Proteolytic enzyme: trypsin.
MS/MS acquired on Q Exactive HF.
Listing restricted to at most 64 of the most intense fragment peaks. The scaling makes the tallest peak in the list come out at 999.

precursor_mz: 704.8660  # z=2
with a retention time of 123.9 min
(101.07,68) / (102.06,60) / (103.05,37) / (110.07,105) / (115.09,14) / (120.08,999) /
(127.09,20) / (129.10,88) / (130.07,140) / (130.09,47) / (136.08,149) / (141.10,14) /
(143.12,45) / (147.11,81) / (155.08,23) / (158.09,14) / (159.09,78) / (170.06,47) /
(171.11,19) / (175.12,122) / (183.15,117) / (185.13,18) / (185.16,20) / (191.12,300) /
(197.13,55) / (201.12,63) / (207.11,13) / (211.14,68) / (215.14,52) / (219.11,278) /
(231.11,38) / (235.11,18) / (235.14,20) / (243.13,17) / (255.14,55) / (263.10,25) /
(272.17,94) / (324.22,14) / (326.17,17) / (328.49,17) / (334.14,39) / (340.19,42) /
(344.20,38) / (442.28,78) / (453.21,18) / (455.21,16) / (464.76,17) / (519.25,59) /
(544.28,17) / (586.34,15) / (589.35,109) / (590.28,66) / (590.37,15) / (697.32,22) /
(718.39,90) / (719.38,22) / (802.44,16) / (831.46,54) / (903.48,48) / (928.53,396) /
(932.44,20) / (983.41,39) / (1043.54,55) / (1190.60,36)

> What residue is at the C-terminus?
The residue is arginine (R).

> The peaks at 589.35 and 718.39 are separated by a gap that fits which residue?
The residue matching the gap of 129.04 is glutamate (E), residue mass 129.04.

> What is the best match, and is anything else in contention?
FAFDPLEFGIPR [0.99]

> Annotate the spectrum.
* 102.06 = E immonium
* 120.08 = F immonium
* 143.12 = int GI-CO
* 158.09 = y1-NH3+
* 171.11 = int GI
* 175.12 = y1+
* 183.15 = int PL-CO
* 191.12 = a2+
* 211.14 = int PL
* 215.14 = int LE-CO
* 219.11 = b2+
* 235.11 = int FD-CO
* 243.13 = int LE
* 255.14 = y2-NH3+
* 263.10 = int FD
* 272.17 = y2+
* 326.17 = int DPL
* 334.14 = int AFD
* 340.19 = int PLE
* 442.28 = y4+
* 455.21 = int DPLE
* 464.76 = y8++
* 544.28 = int PLEFG
* 589.35 = y5+
* 718.39 = y6+
* 928.53 = y8+
* 1043.54 = y9+